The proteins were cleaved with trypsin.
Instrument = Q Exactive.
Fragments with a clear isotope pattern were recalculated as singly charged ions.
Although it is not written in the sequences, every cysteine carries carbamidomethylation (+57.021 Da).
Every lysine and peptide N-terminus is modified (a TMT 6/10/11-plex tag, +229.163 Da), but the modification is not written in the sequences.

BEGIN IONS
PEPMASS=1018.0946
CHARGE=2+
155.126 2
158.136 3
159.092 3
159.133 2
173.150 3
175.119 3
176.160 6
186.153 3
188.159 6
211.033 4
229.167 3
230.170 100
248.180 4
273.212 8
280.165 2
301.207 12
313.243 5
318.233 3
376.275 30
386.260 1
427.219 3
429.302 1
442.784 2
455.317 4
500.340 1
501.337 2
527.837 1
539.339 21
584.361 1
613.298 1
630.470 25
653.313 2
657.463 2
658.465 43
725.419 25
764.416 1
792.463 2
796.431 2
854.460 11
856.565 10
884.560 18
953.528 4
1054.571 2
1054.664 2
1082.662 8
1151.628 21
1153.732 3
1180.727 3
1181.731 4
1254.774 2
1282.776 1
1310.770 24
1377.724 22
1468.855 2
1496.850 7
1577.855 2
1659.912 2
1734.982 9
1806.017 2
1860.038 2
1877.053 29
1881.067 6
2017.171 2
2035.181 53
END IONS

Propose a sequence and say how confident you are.
1) AKPQ[+0.9840]PTVEWYK: almost certain, 98%

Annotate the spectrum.
159.092 Imm-W | 230.170 cleaved tag | 273.212 a1 | 301.207 b1 | 376.275 y1 | 427.219 Q[+0.9840]PTV internal | 455.317 KP internal | 539.339 y2 | 584.361 KPQ[+0.9840] internal | 613.298 PTVEW internal | 630.470 a2 | 653.313 PQ[+0.9840]PTVE internal | 658.465 b2 | 725.419 y3 | 854.460 y4 | 856.565 a4 | 884.560 b4 | 953.528 y5 | 1054.571 y6 | 1054.664 a6 | 1082.662 b6 | 1151.628 y7 | 1153.732 a7 | 1181.731 b7 | 1282.776 a8 | 1310.770 b8 | 1377.724 y9 | 1468.855 a9 | 1496.850 b9 | 1659.912 b10 | 1734.982 y10 | 2035.181 precursor

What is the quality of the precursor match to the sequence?
Taking 1018.0952 as the calculated m/z, the error equals -0.6 ppm.

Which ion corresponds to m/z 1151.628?
The ion y7 accounts for m/z 1151.628: the last 7 residues (PTVEWYK), charge 1+.